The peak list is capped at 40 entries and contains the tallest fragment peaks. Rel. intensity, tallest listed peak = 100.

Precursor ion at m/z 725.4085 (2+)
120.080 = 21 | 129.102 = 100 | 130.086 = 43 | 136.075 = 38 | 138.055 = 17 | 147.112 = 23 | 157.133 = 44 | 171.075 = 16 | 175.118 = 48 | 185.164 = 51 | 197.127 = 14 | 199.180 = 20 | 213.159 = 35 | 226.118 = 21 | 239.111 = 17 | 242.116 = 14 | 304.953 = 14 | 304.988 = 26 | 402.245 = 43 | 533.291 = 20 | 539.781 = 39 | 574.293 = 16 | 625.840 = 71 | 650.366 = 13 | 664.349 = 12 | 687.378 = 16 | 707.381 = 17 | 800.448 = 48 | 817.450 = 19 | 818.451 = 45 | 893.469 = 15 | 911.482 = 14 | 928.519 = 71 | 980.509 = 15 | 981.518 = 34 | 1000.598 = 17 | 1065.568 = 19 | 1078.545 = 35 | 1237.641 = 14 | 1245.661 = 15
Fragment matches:
m/z 175.118: y1
m/z 402.245: y3
m/z 574.293: y5
m/z 687.378: y6
m/z 928.519: y8
m/z 1065.568: y9
m/z 533.291: y9(2+)
m/z 213.159: b2
m/z 650.366: b6
m/z 911.482: y8-NH3
m/z 185.164: a2
Peptide: IVATHQLLGDVQR
Estimated confidence: 0.99
Next best: none in contention
Mods: none
Molecular formula: C63H108N20O19
Backbone bonds with an ion: 8 of 12
Source protein: PHD finger protein 20 (Phf20, Q8BLG0)
Position in protein: 742-754
Taxon: Mus musculus
Observed mass: 1448.802 Da
Order not fixed by the main ion series: I1-V2, A3-T4, G9-D10, V11-Q12

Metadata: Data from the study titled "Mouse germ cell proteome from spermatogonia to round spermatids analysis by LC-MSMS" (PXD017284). Species sampled: Mus musculus. Conditions of this sample: material: male germ cells; fraction: fraction 4. Cleaved with trypsin. Setup: Q Exactive HF, HCD.